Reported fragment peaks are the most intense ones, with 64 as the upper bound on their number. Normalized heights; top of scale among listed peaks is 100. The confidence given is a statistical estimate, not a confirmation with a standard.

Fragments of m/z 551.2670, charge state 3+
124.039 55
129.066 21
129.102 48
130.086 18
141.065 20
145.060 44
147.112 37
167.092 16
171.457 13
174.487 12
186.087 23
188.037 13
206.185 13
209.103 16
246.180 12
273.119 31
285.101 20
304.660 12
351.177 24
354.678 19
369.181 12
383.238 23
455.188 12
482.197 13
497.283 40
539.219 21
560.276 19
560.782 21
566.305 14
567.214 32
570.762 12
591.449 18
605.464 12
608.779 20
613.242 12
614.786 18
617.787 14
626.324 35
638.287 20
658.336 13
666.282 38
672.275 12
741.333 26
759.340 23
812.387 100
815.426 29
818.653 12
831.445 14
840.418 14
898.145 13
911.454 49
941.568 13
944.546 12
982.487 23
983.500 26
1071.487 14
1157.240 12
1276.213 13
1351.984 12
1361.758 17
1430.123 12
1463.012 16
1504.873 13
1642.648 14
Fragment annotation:
* 147.112 = y1
* 246.180 = y2
* 383.238 = y3
* 497.283 = y5
* 626.324 = y6
* 812.387 = y8
* 911.454 = y9
* 982.487 = y10
* 560.276 = y11^2
* 145.060 = b2
* 273.119 = b3
* 741.333 = b7
* 129.102 = y1-18
* 130.086 = y1-17
* 304.660 = y6-18^2
* 351.177 = int GGHV
* 560.782 = y11^2 M+1
Peptide: SGQIM(+15.99)HAVGEEGGHVK
P(correct): 0.99
PTMs: oxidation on M5
Precursor error: +0.5 ppm
Matched intensity: 41%
Bond coverage: 11 of 15
From protein: Titin (TTN, Q8WZ42)
Residues: 32498-32513
Taxon: Homo sapiens
Order not fixed by the main ion series: S1-G2, I4-M5, G9-E10

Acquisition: The sample material stems from Homo sapiens. Fragmentation = HCD.